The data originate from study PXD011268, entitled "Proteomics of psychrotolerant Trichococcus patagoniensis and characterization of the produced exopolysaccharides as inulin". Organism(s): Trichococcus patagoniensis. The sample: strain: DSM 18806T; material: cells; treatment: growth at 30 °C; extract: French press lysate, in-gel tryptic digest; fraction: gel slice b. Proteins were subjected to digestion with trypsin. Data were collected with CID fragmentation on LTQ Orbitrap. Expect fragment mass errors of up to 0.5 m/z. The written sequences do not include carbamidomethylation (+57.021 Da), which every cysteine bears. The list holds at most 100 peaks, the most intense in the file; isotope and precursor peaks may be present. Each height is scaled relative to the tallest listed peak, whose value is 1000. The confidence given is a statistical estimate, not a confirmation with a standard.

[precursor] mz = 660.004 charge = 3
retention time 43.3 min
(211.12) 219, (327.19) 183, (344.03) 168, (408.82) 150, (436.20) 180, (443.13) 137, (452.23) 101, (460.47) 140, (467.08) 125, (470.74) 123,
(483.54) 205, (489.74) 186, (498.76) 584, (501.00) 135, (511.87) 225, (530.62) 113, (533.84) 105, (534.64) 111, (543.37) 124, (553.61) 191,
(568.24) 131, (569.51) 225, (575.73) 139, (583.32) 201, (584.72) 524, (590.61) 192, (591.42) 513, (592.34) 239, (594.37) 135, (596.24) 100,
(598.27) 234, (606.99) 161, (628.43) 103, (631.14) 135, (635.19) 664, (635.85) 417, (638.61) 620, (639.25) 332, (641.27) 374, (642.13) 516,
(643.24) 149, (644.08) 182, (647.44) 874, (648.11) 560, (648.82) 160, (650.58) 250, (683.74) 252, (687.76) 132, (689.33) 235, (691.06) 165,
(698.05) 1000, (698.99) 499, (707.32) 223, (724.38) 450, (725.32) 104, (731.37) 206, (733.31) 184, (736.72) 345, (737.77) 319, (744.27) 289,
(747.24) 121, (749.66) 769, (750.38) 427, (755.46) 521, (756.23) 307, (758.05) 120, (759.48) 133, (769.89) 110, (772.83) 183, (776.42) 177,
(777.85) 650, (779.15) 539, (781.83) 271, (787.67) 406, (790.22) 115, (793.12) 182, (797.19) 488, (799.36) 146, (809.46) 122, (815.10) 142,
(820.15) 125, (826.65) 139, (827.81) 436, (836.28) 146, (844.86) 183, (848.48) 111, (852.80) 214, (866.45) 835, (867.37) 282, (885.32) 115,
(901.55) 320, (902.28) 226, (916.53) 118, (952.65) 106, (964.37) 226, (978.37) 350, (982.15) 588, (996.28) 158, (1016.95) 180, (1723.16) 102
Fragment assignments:
ion	m/z
y3+ +EYR	467.08
y4+ +M	598.27
y8+	996.28
y8++	498.76
y10++ +GQ	591.42
y11++ +L	647.44
y12++ +T	698.05
y14++ +IA	790.22
b5+	511.87
b8+ +ATL	797.19
b10+ +GQ	982.15
b12++ +PA	575.73
b14++ +ET	691.06
b17++ +MEY	902.28
b8-H2O+	779.15
b9-H2O+	836.28
b13-H2O++	631.14
b15-H2O++	747.24
Candidate peptides:
1) LGDLIATLGQPAETMEYR - 0.99
Mods: none; Theoretical neutral mass: 1976.9877 Da; Matched intensity: 24%; Cleavages seen: 10 of 17; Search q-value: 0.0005; Measured neutral mass: 1976.990 Da; Residues whose order the peaks leave open: L1-L4, G9-Q10, P11-A12, E13-T14, E16-Y17